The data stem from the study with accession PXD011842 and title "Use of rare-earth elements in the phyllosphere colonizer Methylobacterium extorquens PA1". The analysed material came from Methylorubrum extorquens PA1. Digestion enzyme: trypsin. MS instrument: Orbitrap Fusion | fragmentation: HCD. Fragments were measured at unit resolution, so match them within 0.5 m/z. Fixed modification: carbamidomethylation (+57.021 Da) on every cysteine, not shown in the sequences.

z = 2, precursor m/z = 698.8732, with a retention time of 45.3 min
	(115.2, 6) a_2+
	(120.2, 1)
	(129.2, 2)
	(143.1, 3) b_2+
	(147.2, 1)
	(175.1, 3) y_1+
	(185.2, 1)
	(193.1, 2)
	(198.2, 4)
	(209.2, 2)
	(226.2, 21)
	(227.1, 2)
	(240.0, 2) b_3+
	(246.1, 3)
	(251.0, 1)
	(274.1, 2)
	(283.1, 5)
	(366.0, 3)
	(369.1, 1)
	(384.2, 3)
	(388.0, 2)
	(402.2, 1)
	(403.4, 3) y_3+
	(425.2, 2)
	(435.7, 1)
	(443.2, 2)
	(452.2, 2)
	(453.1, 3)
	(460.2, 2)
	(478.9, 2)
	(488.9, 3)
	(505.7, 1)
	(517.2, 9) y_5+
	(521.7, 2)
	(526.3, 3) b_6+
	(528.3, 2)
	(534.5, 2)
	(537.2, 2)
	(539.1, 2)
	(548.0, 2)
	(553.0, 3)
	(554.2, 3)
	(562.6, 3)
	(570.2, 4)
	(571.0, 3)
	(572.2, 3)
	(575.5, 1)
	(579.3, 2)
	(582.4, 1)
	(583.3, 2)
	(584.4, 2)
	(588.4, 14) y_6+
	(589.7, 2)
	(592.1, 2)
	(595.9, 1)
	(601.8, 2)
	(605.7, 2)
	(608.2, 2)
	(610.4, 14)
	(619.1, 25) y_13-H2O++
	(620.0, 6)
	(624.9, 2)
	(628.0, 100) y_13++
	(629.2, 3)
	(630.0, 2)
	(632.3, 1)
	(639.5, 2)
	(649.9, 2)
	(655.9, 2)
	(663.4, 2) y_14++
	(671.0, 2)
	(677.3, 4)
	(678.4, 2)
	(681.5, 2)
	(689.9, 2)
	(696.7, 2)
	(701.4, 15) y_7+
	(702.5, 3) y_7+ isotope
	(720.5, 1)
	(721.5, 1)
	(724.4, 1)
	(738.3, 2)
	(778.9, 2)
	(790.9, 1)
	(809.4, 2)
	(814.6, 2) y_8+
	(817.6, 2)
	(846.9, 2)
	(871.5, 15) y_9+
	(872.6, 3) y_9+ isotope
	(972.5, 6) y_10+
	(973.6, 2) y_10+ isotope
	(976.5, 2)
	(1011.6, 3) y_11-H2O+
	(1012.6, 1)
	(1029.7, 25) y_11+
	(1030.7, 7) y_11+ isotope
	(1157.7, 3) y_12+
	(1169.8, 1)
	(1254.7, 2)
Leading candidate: AAPQGTGIIAGGPMR (prob. 0.99)
Elemental formula: C59H101N19O18S
Monoisotopic mass: 1395.7293 Da
Explained intensity: 57%
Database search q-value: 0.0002
Protein: Small ribosomal subunit protein uS5 (rpsE, A9W4S3)
Position in protein: 108-122
Order not shown by the fragments: P13-M14